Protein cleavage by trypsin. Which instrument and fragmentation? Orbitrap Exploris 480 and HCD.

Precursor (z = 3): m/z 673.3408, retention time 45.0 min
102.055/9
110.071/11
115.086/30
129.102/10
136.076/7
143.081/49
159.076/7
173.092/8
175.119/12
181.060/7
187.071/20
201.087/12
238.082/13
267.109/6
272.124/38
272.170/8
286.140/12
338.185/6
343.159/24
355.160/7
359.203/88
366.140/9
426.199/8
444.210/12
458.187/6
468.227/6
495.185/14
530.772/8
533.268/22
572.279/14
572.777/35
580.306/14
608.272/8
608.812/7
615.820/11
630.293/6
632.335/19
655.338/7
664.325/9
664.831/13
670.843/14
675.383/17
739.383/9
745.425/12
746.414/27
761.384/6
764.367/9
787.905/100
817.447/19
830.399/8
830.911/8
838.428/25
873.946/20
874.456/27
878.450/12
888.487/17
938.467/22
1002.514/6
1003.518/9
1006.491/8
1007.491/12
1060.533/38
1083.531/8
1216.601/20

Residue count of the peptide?
It contains 19 residues.

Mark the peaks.
ion	m/z
immonium E	102.055
immonium H	110.071
a2+	115.086
b2+	143.081
AT internal	173.092
y1+	175.119
AE internal	201.087
b3+	272.124
b4+	343.159
y3+	359.203
b5-H2O+	426.199
b5+	444.210
b12++	615.820
y12++	670.843
y13++	739.383
y14++	787.905
b16++	830.399
y15++	838.428
y16++	873.946
y17++	938.467

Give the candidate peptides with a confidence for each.
1) AAEATPHGRPIELSNDPSR - 99%
Probably co-isolated: DAVGDAAASGDLRK (2+), giving b2+ 187.071, b3+ 286.140, b5+ 458.187, y7+ 746.414, y8+ 817.447, y9+ 888.487, y10+ 1003.518, y11+ 1060.533